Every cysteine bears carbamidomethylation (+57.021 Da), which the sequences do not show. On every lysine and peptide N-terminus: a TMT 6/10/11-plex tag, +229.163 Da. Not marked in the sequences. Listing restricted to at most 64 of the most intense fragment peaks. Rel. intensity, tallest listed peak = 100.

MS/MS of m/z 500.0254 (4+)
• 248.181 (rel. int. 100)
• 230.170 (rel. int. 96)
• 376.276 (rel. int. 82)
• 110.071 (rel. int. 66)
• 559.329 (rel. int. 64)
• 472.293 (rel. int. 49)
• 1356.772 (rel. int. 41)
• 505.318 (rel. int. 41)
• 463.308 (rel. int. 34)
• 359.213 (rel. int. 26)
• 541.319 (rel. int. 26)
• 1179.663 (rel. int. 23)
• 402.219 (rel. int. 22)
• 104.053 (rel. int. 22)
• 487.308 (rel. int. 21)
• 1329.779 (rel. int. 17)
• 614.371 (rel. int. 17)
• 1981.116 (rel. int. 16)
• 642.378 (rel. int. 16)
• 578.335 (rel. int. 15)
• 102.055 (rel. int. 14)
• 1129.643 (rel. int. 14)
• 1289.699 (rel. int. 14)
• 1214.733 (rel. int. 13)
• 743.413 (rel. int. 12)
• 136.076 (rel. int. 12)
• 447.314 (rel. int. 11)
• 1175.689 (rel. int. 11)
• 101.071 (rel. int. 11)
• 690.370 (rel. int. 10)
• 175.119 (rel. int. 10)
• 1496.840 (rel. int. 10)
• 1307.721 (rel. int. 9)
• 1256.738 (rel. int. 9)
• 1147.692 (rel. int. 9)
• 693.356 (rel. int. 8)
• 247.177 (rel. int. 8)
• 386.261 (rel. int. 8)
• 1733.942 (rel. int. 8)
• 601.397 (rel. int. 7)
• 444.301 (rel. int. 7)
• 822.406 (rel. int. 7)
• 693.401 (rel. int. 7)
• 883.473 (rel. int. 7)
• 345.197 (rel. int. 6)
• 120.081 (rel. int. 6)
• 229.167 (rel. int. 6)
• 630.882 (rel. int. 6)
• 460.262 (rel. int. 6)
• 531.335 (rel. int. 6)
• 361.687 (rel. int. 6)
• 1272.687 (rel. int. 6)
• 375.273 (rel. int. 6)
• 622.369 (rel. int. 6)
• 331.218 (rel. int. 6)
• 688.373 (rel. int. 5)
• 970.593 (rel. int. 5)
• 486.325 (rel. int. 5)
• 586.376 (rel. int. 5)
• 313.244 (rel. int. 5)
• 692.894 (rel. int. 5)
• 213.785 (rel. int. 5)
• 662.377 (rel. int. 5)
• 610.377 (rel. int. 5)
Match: EISMQKEDDSK, high
Calculated mass: 1996.0755 Da; Mass error: -1.5 ppm; Source protein: Desmoplakin (DSP, P15924); Residues: 1223-1233; Residues whose order the peaks leave open: none
Annotation:
101.071 → imm Q
102.055 → imm E
104.053 → imm M
230.170 → whole tag
331.218 → a1
359.213 → b1
376.276 → y1
444.301 → a2
463.308 → y2
472.293 → b2
531.335 → a3
541.319 → b3-H2O
559.329 → b3
578.335 → y3
662.377 → a4
690.370 → b4
693.356 → y4
822.406 → y5
1147.692 → a6
1175.689 → b6
1179.663 → y6
1289.699 → y7-H2O
1307.721 → y7

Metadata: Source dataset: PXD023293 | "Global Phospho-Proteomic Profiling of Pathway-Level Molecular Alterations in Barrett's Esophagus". The sample material stems from Homo sapiens. The protease here was trypsin. Mass spectrometer used: Q Exactive HF-X. Note that fragments of known charge are reported as if singly charged.